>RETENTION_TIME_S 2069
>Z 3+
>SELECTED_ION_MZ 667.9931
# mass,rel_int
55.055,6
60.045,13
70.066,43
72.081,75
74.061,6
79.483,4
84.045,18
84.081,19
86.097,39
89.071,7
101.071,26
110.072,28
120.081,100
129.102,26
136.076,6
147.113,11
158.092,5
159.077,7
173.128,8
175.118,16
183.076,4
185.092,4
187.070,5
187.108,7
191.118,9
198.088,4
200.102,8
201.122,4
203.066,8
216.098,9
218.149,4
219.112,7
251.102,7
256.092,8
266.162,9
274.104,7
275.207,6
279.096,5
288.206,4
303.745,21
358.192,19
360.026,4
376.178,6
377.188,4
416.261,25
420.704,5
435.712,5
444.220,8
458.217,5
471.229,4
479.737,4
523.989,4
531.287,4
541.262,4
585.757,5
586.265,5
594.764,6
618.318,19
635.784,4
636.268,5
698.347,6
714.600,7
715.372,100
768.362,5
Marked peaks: y1 +R (175.12) | y2 +L (288.21) | y3 +Q (416.26) | y4 +D (531.29) | y5 +S (618.32) | y6 +P (715.37) | y6 2+ (358.19) | b2 +HK (266.16) | b7 (768.36) | b8 2+ +F (458.22) | b11 2+ +ASD (594.76) | y1-NH3 (158.09) | y6-NH3 (698.35) | b3-H2O (377.19) | b11-H2O 2+ (585.76) | b12-NH3 2+ (635.78) | int TG (159.08) | int PS (185.09) | int FA-CO (191.12) | int SQ-H2O (198.09) | int SD (203.07) | int SQ (216.10) | int FA (219.11) | int ASD-H2O (256.09) | int ASD (274.10) | int PSDQL (541.26) | immonium S (60.05) | immonium P (70.07) | immonium V (72.08) | immonium T (74.06) | immonium E-H2O (84.05) | immonium K-NH3 (84.08) | immonium L/I (86.10) | immonium Q (101.07) | immonium H (110.07) | immonium F (120.08)
Top hit: HKETGSQFASDVPSDQLR
Chance of being right: 98%
Elemental formula: C84H132N26O31; Calculated monoisotopic mass: 2000.9552 Da; Error: +1.1 ppm; Share of listed intensity explained: 77%; Bonds covered: 10 of 17; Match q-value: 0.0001; Protein match: LytR-Cps2A-Psr (LCP) family (Peptidoglyca n teichoic acid transferase) (Cps2a) (FTRO_0041500, A0A3F3H9F5); Position in protein: 355-372; Species: Fructobacillus tropaeoli; Neutral mass: 2000.957 Da

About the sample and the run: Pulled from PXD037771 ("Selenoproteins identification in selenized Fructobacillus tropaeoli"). The analysed material came from Fructobacillus tropaeoli. Recorded for this sample: strain: CRL 2034; material: cell-free extract; medium: MRSf; time: 24 h growth; extract: size-exclusion chromatography selenium peak fraction, trypsin digest. Digestion was done with trypsin. Note that the data were acquired on Q Exactive HF with HCD fragmentation.